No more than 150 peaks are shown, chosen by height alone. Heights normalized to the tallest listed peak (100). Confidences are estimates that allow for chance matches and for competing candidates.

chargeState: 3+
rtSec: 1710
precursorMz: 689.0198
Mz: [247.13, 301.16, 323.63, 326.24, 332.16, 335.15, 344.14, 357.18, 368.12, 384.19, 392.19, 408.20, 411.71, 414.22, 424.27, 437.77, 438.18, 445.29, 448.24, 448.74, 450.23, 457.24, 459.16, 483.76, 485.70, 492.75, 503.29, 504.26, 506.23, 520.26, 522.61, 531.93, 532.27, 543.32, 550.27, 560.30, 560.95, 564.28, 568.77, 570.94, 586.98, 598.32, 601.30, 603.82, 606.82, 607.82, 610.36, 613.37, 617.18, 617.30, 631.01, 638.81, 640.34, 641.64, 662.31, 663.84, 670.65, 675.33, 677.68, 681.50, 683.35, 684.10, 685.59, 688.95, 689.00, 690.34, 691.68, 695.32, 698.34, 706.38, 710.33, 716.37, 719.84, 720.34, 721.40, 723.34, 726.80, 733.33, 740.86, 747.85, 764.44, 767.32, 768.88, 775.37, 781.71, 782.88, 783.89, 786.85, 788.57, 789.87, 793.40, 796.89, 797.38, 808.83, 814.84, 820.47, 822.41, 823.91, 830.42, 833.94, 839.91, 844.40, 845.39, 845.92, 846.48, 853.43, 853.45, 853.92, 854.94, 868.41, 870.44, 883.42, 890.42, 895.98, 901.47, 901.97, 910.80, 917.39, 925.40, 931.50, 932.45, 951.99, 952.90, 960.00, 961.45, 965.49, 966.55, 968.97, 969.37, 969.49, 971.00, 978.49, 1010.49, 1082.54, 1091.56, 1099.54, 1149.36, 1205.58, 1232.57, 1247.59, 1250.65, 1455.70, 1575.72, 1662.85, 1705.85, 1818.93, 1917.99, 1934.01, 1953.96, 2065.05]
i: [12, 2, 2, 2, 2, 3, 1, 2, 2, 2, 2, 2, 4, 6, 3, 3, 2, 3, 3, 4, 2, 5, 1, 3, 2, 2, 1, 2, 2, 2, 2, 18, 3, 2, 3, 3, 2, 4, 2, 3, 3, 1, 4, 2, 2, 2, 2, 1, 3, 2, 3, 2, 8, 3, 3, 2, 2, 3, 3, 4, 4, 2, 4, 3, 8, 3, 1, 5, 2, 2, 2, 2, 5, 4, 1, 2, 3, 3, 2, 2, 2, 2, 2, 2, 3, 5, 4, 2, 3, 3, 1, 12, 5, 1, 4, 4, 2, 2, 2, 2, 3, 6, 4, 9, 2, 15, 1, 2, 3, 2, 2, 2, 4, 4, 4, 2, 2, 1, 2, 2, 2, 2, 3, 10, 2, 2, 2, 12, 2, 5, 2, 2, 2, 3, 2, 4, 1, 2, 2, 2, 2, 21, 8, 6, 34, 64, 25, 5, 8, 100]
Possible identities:
1. KPERSDLSADINEHLIVE (99%)
Chemical formula: C88H145N25O32; Calculated mass: 2064.0487 Da; Intensity explained: 50%; Cleavages seen: 13 of 17; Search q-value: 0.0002; Protein: Small ribosomal subunit protein uS4 (rpsD, P0A7W0); Protein's organism: Escherichia coli; Observed mass: 2064.038 Da; Termini: one end was not made by the enzyme
Fragment annotation: 247.13 y2+, 610.36 y5+, 853.43 y7+, 483.76 y8++, 968.97 y17++, 598.32 b5+, 357.18 b6++, 457.24 b8++, 492.75 b9++, 1099.54 b10+, 550.27 b10++, 606.82 b11++, 663.84 b12++, 1455.70 b13+, 796.89 b14++, 1705.85 b15+, 1818.93 b16+, 1917.99 b17+, 721.40 y6-H2O+, 768.88 y14-H2O++, 448.24 b8-H2O++, 719.84 b13-NH3++, 1575.72 b14-NH3+, 901.47 b16-NH3++, 683.35 prec-NH3+++, 2065.05 prec+, 326.24 int. LIV, 698.34 int. PERSDL, 720.34 b13-NH3++ iso1, 901.97 b16-NH3++ iso1

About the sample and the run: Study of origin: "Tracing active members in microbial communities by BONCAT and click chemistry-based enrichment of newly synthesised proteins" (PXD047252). Organisms in this study: Saccharomyces cerevisiae and Escherichia coli str. K-12 substr. W3110. Recorded for this sample: extract: newly synthesised protein eluate (amino acid-blocked streptavidin beads). enzyme=trypsin. Analysis was carried out on Bruker Daltonics timsTOF series.